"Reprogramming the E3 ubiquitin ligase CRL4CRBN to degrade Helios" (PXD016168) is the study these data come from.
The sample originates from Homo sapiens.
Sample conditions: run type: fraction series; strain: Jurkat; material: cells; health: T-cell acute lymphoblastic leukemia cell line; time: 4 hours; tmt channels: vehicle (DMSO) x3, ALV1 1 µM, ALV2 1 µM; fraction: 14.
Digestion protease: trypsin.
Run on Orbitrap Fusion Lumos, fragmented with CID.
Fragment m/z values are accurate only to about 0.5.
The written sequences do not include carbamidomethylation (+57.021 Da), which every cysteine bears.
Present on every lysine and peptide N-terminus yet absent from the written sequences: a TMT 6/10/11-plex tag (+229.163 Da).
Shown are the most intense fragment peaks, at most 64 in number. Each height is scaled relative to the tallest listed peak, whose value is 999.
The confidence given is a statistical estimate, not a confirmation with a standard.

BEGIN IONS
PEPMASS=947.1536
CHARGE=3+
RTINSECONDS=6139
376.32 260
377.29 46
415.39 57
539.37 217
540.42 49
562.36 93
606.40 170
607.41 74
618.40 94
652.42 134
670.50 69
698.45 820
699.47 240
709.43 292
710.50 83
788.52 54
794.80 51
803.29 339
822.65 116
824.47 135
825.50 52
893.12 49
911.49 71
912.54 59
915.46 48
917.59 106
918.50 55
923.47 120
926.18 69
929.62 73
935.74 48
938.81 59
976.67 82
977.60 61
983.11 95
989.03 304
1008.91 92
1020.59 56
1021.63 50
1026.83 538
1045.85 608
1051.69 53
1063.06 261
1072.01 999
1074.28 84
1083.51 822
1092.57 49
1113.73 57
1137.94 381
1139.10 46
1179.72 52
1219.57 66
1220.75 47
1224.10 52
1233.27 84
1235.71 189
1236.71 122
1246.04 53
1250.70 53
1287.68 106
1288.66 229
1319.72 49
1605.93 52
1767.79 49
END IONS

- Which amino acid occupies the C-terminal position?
  Lysine [K].

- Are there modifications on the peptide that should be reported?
  Yes. Present: oxidation on M19.

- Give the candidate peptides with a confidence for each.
  NAPSVPPQNTPQEAQQVDM[Oxidation]WK, probability 0.99

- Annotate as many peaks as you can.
  * 1072.01 = y16++
* 698.45 = b5+
* 803.29 = y11++
* 709.43 = y3+
* 376.32 = y1+
* 699.47 = b5+ isotope
* 1235.71 = b10+
* 824.47 = y4+
* 1236.71 = b10+ isotope
* 923.47 = y5+
* 618.40 = b10++
* 562.36 = y2+
* 1008.91 = b17++
* 710.50 = y3+ isotope
* 670.50 = a5+
* 415.39 = b2+
* 1020.59 = b8+
* 1250.70 = y8+
* 1051.69 = y6+
* 825.50 = y4+ isotope
* 1179.72 = y7+
* 377.29 = y1+ isotope

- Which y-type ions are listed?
  y1, y2, y3, y4, y5, y6, y7, y8, y11 and y16.

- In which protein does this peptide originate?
  Cleavage stimulation factor subunit 3 (CSTF3, Q12996), residues 233 to 253.

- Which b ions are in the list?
  b2, b5, b8, b10 and b17.

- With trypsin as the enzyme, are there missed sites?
  None were missed.